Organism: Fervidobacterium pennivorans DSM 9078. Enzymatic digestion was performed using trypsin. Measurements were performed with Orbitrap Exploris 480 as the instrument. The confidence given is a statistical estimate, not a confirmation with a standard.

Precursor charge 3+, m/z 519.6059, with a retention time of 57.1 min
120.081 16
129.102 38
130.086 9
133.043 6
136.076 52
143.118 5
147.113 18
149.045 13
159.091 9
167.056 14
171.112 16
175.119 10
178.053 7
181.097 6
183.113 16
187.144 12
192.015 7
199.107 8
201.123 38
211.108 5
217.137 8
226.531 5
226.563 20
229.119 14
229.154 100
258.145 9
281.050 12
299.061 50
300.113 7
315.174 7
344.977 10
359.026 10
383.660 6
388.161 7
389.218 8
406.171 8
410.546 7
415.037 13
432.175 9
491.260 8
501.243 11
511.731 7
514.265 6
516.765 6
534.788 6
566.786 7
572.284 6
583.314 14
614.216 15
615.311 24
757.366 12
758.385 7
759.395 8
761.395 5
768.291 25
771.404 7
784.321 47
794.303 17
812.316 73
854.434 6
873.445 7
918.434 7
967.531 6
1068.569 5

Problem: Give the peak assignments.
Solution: 147.113 y1, 514.265 y4, 771.404 y6, 918.434 y7, 566.786 y9++, 615.311 y10++, 410.546 y10+++, 229.119 b2, 129.102 y1-H2O, 130.086 y1-NH3, 854.434 y7-CH4SO, 1068.569 y9-CH4SO, 534.788 y9-CH4SO++, 583.314 y10-CH4SO++, 211.108 b2-H2O, 201.123 a2, 389.218 int(LM[Oxidation]K), 120.081 imm F, 136.076 imm Y

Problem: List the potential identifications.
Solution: EVVPTLM[Oxidation]KEFGYK
Confidence: firm